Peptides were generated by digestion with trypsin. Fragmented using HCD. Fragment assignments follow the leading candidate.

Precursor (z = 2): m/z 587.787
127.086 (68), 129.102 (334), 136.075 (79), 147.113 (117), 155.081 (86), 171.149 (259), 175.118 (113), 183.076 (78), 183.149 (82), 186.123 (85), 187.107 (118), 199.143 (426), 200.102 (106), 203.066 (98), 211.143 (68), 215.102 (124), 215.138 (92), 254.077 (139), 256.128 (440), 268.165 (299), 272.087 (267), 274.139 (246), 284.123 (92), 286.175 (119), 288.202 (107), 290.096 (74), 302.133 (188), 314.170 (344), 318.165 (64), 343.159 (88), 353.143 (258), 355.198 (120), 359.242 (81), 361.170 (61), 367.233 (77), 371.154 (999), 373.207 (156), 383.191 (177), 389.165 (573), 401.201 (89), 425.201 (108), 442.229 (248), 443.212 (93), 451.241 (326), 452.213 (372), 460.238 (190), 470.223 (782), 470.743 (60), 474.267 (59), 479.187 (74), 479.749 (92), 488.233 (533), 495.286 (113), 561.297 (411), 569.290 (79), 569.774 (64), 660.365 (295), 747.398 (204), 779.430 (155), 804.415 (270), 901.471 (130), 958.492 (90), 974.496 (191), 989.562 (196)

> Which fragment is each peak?
y1 +R at 175.12; y3 +LA at 359.24; y4 +D at 474.27; y5 +S at 561.30; y6 +V at 660.37; y7 +S at 747.40; y8 +G at 804.42; y9 +P at 901.47; y9^2 at 451.24; y10 +G at 958.49; y10^2 at 479.75; b4 at 371.15; y9-H2O^2 at 442.23; y10-H2O^2 at 470.74; b4-H2O at 353.14; a4 at 343.16; int(SVS-H2O) at 256.13; int(SVS) at 274.14; int(VSD-H2O) at 284.12; int(VSD) at 302.13; int(SVSD) at 389.17

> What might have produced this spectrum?
- ESGPGSVSDLAR, probability 0.99